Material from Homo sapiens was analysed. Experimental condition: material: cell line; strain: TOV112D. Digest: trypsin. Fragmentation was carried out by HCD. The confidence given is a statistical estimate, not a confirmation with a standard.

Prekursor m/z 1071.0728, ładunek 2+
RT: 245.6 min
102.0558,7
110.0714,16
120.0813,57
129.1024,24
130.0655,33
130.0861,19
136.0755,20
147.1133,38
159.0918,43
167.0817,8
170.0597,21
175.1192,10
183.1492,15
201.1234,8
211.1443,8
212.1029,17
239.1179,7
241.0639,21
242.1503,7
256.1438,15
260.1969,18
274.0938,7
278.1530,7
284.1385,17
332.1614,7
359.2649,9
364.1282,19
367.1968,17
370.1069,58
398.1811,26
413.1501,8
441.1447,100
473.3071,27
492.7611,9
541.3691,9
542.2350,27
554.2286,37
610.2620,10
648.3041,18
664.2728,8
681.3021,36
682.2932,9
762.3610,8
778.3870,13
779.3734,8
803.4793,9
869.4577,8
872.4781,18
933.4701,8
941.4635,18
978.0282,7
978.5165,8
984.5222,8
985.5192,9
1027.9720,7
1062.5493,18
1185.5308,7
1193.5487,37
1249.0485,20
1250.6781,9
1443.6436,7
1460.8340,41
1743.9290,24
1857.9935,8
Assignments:
y1 +K	147.11
y2 +I	260.20
y3 +V	359.26
y4 +N	473.31
y13	1460.83
y16 2+ +PDA	872.48
y17 +N	1857.99
y18 2+ +P	978.03
b2 +WP	284.14
b3 +N	398.18
b5 +PD	610.26
b6 +A	681.30
y1-H2O	129.10
y1-NH3	130.09
b6-NH3	664.27
a2	256.14
precursor-NH3 2+	1062.55
E immonium	102.06
F immonium	120.08
W immonium	159.09
Suggested sequence: WPNPDAPISSTFELINVIK
Estimated probability: 0.99
PTMs: none
Chemical formula: C100H153N23O29
Calculated mass: 2140.1205 Da
Precursor mass error: +4.9 ppm
Protein match: Receptor-type tyrosine-protein phosphatase gamma (PTPRG, P23470)
Stretches of unproven order: P4-D5, P7-I15